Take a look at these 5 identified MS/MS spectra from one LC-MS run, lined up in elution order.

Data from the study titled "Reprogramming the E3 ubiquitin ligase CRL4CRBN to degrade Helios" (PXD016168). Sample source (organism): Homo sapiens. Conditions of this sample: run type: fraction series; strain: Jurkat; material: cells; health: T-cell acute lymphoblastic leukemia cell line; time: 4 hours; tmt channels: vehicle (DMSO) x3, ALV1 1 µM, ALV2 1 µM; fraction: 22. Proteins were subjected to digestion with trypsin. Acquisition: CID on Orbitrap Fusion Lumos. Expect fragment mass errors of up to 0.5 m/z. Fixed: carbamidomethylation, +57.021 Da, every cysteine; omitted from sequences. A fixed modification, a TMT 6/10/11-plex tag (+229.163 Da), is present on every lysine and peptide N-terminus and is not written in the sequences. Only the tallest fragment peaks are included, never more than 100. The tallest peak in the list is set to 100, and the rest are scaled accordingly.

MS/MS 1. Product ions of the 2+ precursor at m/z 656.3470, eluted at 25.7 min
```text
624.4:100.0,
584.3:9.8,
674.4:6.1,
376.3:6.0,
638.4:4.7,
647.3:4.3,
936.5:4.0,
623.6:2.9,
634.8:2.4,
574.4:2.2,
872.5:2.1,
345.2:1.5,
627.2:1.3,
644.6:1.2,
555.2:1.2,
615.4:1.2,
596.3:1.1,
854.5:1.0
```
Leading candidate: DLTDM[Oxidation]DK
How sure: 0.90
Annotation: 376.3 = y1, 638.4 = y3, 345.2 = b1, 674.4 = b4, 936.5 = b6, 647.3 = prec-H2O^2

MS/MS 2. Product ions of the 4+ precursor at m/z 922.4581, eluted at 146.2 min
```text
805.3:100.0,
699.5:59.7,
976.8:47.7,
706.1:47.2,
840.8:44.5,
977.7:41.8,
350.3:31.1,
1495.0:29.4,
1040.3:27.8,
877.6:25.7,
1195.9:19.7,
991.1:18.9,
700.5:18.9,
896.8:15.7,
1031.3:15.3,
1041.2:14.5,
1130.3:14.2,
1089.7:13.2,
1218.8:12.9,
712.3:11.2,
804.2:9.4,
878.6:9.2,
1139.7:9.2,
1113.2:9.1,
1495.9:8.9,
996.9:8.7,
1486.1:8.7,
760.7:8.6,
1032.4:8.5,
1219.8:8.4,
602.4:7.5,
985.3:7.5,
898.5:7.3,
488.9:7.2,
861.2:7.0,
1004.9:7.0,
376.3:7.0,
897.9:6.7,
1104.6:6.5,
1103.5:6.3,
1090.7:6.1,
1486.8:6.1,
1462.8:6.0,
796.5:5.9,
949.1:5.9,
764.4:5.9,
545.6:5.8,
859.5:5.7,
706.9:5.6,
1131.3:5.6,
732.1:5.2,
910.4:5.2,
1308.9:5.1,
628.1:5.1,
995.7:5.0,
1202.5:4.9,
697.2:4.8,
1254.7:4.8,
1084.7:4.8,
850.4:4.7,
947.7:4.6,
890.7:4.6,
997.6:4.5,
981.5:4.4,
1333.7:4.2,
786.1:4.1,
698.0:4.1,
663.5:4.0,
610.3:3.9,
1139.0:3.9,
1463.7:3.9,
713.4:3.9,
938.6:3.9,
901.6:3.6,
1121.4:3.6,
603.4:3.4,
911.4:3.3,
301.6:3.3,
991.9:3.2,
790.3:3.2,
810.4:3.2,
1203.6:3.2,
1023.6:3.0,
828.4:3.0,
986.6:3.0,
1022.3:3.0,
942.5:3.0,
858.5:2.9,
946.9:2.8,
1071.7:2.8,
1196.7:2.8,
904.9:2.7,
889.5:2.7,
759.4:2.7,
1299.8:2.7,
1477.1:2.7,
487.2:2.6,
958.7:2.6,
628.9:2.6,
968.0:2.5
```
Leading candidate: ASQFTIVLEDEGSQGTDAPTPGNAENEPPEK
How sure: 0.99
Annotation: 376.3 = y1, 602.4 = y3, 699.5 = y4, 350.3 = y4^2, 942.5 = y6, 706.1 = y11^2, 805.3 = y13^2, 840.8 = y14^2, 1084.7 = y19^2, 1113.2 = y20^2, 663.5 = b4, 764.4 = b5, 877.6 = b6, 1089.7 = b8, 1218.8 = b9, 1333.7 = b10, 1462.8 = b11, 760.7 = b12^2, 804.2 = b13^2, 896.8 = b15^2, 1040.3 = b18^2, 1495.0 = b27^2, 859.5 = b6-H2O, 1031.3 = b18-H2O^2, 1130.3 = b20-H2O^2, 976.8 = y17^2 or b7, 603.4 = y3+i, 700.5 = y4+i, 878.6 = b6+i, 1090.7 = b8+i, 1219.8 = b9+i, 1463.7 = b11+i

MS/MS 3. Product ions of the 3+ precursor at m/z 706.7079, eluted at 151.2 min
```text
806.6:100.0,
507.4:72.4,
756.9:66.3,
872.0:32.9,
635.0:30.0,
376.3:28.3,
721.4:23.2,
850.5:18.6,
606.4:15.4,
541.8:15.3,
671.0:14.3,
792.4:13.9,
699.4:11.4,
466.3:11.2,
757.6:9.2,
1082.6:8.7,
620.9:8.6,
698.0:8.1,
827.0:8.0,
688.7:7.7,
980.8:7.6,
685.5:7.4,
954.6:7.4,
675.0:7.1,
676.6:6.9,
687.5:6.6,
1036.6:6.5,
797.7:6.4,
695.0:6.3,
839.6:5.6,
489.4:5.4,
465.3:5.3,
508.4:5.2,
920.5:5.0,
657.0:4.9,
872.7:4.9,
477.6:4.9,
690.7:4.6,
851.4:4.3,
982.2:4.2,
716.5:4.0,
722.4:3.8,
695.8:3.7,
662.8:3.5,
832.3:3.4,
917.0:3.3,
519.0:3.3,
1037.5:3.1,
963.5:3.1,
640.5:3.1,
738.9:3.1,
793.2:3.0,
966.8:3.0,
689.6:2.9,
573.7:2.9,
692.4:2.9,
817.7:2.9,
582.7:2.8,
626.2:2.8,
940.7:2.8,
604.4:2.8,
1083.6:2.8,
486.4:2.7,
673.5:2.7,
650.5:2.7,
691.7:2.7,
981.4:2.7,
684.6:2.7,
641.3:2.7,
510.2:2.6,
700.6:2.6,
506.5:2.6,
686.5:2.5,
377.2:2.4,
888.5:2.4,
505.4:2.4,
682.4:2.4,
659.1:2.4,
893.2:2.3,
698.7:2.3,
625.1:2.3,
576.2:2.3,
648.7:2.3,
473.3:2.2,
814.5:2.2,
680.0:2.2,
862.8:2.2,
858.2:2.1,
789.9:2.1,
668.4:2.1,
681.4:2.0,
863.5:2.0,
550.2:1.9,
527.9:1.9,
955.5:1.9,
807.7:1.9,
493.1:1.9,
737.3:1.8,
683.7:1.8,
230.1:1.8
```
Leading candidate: HVPLYDQWEDVMK
How sure: 0.99
Annotation: 376.3 = y1, 507.4 = y2, 606.4 = y3, 721.4 = y4, 850.5 = y5, 1036.6 = y6, 827.0 = y11^2, 466.3 = b2, 839.6 = b5, 954.6 = b6, 1082.6 = b7, 541.8 = b7^2, 635.0 = b8^2, 699.4 = b9^2, 756.9 = b10^2, 806.6 = b11^2, 872.0 = b12^2, 489.4 = y2-H2O, 377.2 = y1+i, 508.4 = y2+i, 722.4 = y4+i, 851.4 = y5+i, 955.5 = b6+i, 1037.5 = y6+i, 1083.6 = b7+i

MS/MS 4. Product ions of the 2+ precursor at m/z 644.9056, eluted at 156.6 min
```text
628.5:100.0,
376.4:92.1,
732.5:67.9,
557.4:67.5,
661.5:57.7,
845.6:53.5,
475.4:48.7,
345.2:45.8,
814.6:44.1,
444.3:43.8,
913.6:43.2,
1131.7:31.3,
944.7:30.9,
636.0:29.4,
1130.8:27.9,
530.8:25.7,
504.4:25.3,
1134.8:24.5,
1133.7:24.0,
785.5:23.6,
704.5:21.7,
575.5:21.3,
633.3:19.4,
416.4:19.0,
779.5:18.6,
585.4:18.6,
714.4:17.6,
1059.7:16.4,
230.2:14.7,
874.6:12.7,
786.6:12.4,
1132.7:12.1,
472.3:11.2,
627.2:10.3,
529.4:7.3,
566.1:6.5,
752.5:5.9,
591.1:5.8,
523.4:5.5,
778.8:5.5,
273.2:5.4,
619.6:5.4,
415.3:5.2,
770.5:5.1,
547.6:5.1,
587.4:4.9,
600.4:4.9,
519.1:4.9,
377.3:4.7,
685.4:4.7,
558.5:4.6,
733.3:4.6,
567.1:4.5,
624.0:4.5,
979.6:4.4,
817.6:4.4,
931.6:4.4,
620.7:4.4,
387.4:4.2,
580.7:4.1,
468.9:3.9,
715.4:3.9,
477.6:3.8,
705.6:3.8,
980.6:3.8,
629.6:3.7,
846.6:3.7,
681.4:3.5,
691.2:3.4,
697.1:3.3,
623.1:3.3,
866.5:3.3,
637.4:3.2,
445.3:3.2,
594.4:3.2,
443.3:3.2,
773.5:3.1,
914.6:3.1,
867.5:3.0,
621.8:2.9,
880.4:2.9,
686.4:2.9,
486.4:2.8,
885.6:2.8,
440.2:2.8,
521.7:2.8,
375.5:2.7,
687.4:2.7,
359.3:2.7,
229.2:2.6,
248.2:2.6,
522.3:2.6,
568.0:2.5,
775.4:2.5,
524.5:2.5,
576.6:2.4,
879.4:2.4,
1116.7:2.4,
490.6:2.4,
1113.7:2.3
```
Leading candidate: DVLAWVK
How sure: 0.99
Annotation: 376.4 = y1, 475.4 = y2, 661.5 = y3, 732.5 = y4, 845.6 = y5, 944.7 = y6, 345.2 = b1, 444.3 = b2, 557.4 = b3, 628.5 = b4, 814.6 = b5, 913.6 = b6, 359.3 = y1-NH3, 416.4 = a2, 529.4 = a3, 600.4 = a4, 885.6 = a6, 636.0 = prec-H2O^2, 377.3 = y1+i, 445.3 = b2+i, 558.5 = b3+i, 629.6 = b4+i, 733.3 = y4+i, 846.6 = y5+i, 914.6 = b6+i

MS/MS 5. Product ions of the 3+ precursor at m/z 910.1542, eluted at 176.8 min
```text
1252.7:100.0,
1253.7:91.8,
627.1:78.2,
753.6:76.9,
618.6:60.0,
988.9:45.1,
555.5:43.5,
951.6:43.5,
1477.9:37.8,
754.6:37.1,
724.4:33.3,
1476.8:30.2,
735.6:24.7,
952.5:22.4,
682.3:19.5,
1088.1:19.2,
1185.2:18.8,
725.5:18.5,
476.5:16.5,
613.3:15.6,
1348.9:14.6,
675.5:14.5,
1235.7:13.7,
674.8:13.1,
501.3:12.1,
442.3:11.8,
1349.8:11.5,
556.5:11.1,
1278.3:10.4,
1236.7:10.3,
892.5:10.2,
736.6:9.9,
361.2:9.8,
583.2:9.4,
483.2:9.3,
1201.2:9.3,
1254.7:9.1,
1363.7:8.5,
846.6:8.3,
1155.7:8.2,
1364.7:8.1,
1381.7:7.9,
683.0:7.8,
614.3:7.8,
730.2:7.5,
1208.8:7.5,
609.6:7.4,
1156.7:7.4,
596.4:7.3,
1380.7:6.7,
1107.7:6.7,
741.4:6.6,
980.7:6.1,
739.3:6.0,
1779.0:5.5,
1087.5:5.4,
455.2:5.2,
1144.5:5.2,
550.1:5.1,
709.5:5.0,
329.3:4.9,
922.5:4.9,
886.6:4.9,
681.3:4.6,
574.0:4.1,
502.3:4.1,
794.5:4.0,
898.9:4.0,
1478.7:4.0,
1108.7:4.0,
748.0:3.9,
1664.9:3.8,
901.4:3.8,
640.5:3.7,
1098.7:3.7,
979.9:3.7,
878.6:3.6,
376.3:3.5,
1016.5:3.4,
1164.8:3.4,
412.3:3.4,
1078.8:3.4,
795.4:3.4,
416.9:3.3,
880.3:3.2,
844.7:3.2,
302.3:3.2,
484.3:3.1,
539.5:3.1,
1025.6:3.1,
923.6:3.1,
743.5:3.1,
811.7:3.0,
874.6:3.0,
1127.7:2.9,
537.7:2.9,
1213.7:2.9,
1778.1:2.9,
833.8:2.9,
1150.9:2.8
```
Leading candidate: VLLPTPPCGALQPGFPLQHDGER
How sure: 0.99
Annotation: 361.2 = y3, 613.3 = y5, 741.4 = y6, 951.6 = y8, 1098.7 = y9, 1155.7 = y10, 1252.7 = y11, 1380.7 = y12, 811.7 = y15^2, 988.9 = y18^2, 1087.5 = y20^2, 329.3 = b1, 442.3 = b2, 555.5 = b3, 753.6 = b5, 1107.7 = b8, 1164.8 = b9, 583.2 = b9^2, 1235.7 = b10, 1348.9 = b11, 674.8 = b11^2, 1476.8 = b12, 1778.1 = b15, 596.4 = y5-NH3, 1363.7 = y12-NH3, 735.6 = b5-H2O, 476.5 = y8^2 or y4, 618.6 = b10^2 or y11-NH3^2, 627.1 = y11^2 or y17^3, 556.5 = b3+i, 614.3 = y5+i, 736.6 = b5-H2O+i, 754.6 = b5+i, 952.5 = y8+i, 1108.7 = b8+i, 1156.7 = y10+i, 1236.7 = b10+i, 1253.7 = y11+i, 1349.8 = b11+i, 1364.7 = y12-NH3+i